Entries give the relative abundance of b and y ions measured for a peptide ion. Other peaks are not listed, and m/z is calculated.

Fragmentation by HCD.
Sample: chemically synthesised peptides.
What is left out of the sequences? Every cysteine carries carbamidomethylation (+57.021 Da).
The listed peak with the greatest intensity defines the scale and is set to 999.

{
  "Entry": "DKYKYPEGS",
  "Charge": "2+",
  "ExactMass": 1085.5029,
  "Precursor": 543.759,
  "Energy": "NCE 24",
  "peaks": {"106.050": [628, "y1"],"244.129": [416, "b2"],"389.167": [389, "y4"],"407.193": [225, "b3"],"462.727": [266, "b7++"],"486.245": [728, "y8++"],"491.237": [493, "b8++"],"680.325": [601, "y6"],"843.388": [999, "y7"]}
}

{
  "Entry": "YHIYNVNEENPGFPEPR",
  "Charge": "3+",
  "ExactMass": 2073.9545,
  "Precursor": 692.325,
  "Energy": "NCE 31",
  "peaks": {"175.119": [38, "y1"],"249.637": [102, "y4++"],"272.172": [576, "y2"],"301.130": [341, "b2"],"323.171": [34, "y5++"],"346.164": [18, "b5++"],"395.698": [19, "b6++"],"400.208": [358, "y7++"],"401.214": [64, "y3"],"414.214": [284, "b3"],"452.719": [27, "b7++"],"498.267": [828, "y4"],"517.241": [67, "b8++"],"577.277": [85, "b4"],"643.294": [8, "y11++"],"645.336": [209, "y5"],"691.320": [262, "b5"],"702.357": [336, "y6"],"790.388": [330, "b6"],"799.410": [999, "y7"],"904.431": [132, "b7"],"913.453": [240, "y8"],"1033.474": [129, "b8"],"1042.495": [56, "y9"],"1162.516": [98, "b9"],"1171.538": [23, "y10"],"1276.559": [82, "b10"],"1285.581": [10, "y11"],"1430.634": [8, "b12"],"1577.702": [6, "b13"]}
}

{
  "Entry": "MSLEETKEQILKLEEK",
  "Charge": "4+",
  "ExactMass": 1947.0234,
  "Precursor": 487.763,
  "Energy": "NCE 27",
  "peaks": {"147.113": [80, "y1"],"219.080": [43, "b2"],"276.155": [67, "y2"],"453.601": [50, "y11+++"],"518.282": [36, "y4"],"539.630": [80, "y13+++"],"565.327": [45, "y9++"],"577.324": [285, "y14+++"],"595.292": [20, "b10++"],"606.335": [999, "y15+++"],"629.374": [17, "y10++"],"646.377": [51, "y5"],"679.898": [96, "y11++"],"744.419": [169, "y12++"],"759.461": [39, "y6"],"808.941": [433, "y13++"],"872.545": [18, "y7"]}
}

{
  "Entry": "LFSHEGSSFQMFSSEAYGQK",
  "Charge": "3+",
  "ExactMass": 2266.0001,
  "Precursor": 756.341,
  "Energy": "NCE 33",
  "peaks": {"147.113": [251, "y1"],"261.160": [90, "b2"],"275.171": [55, "y2"],"332.193": [328, "y3"],"485.251": [44, "b4"],"495.256": [340, "y4"],"560.757": [168, "b10++"],"566.293": [308, "y5"],"614.293": [175, "b5"],"626.277": [47, "b11++"],"671.315": [50, "b6"],"695.336": [173, "y6"],"758.347": [132, "b7"],"782.368": [488, "y7"],"827.364": [272, "y15++"],"845.379": [306, "b8"],"869.400": [999, "y8"],"992.447": [189, "b9"],"1016.468": [609, "y9"],"1120.506": [411, "b10"],"1147.509": [336, "y10"],"1251.546": [101, "b11"]}
}